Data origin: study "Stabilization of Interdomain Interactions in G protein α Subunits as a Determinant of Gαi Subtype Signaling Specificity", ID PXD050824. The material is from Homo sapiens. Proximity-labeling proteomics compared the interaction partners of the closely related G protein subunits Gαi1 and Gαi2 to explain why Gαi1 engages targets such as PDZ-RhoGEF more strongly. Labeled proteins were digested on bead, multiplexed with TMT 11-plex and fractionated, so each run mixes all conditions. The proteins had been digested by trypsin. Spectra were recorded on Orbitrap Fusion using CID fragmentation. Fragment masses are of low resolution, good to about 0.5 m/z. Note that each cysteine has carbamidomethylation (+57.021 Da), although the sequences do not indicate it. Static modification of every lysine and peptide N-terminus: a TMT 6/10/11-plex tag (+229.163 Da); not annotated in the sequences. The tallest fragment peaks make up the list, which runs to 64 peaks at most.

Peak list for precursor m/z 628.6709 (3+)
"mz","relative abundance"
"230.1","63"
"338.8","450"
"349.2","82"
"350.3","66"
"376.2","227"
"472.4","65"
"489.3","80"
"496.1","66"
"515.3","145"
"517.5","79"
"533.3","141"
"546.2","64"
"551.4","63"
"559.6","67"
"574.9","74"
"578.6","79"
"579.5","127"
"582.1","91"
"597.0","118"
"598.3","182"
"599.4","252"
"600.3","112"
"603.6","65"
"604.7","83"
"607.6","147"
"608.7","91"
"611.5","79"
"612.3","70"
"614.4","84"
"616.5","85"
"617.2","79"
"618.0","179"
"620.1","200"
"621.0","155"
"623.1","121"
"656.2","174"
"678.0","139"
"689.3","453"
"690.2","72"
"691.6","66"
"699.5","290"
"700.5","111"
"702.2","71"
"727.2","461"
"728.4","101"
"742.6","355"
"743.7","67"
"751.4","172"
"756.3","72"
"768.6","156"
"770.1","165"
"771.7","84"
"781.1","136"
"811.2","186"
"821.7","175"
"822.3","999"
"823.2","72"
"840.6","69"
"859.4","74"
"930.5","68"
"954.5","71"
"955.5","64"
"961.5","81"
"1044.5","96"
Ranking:
#1 IGDLACANIQHLSSR (99%)
Modifications: only the fixed ones
Elemental formula: C76[13C]4H135N24[15N]O25S
Monoisotopic mass: 1882.9886 Da
Matched intensity: 29%
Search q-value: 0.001
Source protein: FAST kinase domain-containing protein 5, mitochondrial (FASTKD5, Q7L8L6)
Location: 340-354
Precursor neutral mass: 1882.991 Da
Ion assignments:
y3	349.2
b3	515.3
b9^2	579.5
y5	599.4
y5 isotope	600.3
b5	699.5
b5 isotope	700.5
y6	727.2
y6 isotope	728.4
y13^2	742.6
b12^2	768.6
y14^2	771.7
y7	840.6
b6	859.4
b7	930.5
y8	954.5
b8	1044.5